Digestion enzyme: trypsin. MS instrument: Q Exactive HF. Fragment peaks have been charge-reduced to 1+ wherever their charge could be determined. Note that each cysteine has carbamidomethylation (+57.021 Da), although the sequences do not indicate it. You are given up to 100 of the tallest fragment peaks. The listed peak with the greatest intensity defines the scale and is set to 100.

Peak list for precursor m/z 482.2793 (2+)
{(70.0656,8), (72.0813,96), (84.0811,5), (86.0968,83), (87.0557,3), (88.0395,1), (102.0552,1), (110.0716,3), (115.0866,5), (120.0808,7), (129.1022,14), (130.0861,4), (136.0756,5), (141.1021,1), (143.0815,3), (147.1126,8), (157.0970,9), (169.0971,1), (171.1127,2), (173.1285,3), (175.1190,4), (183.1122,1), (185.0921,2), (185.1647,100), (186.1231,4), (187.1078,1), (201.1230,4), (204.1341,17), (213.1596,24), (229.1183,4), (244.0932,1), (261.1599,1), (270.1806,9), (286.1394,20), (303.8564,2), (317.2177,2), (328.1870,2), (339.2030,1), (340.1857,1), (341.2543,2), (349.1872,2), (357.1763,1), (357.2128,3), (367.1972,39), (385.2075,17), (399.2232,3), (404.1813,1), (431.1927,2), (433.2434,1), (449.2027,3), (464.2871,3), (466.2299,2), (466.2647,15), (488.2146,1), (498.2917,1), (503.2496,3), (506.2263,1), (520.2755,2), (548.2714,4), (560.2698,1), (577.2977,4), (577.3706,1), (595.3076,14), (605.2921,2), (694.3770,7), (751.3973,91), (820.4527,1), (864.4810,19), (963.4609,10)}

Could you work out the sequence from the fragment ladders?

The precursor m/z of 482.2793 at charge 2+ translates to a neutral mass of 962.544 Da.

The y-ion series, read from the C-terminus, with a start of 19.018 (water plus a proton):
y1 147.1126: +128.0948 = K
y2 204.1341: +57.0215 = G
y3 367.1972: +163.0631 = Y
y4 466.2647: +99.0675 = V
y5 595.3076: +129.0429 = E
y6 694.3770: +99.0694 = V
y7 751.3973: +57.0203 = G
y8 864.4810: +113.0837 = L/I
MH+ exceeds the last y ion by 99.07, corresponding to V

From a start of one proton (1.007), the b ions read from the N-terminal end:
b2 213.1596: +212.1523 = a gap (could be L/I + V, in either order)
b3 270.1806: +57.0210 = G
b5 498.2917: +228.1111 = a gap (could be D + L/I, or E + V, or M + P, in either order)

For the matched peptide, VLGVEVYGK, the calculated mass is 962.544 Da. Telling L from I takes more than these masses.

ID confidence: secure
Annotated peaks: {"a2": 185.16, "V immonium": 72.08, "y7": 751.40, "L/I immonium": 86.10, "y3": 367.20, "b2": 213.16, "GVE internal": 286.14, "y8": 864.48, "y2": 204.13, "GVEV internal": 385.21, "y4": 466.26, "y1-H2O": 129.10, "y5": 595.31, "b3": 270.18, "GV internal": 157.10, "y1": 147.11, "y6": 694.38, "K-NH3 immonium": 84.08, "Y immonium": 136.08, "y5-H2O": 577.30, "VE-CO internal": 201.12, "VE internal": 229.12, "y1-NH3": 130.09, "y2-H2O": 186.12, "EVYG internal": 449.20, "LGVE internal": 399.22, "LG internal": 171.11, "VEV internal": 328.19, "y3-H2O": 349.19, "b5": 498.29, "E immonium": 102.06, "y2-NH3": 187.11}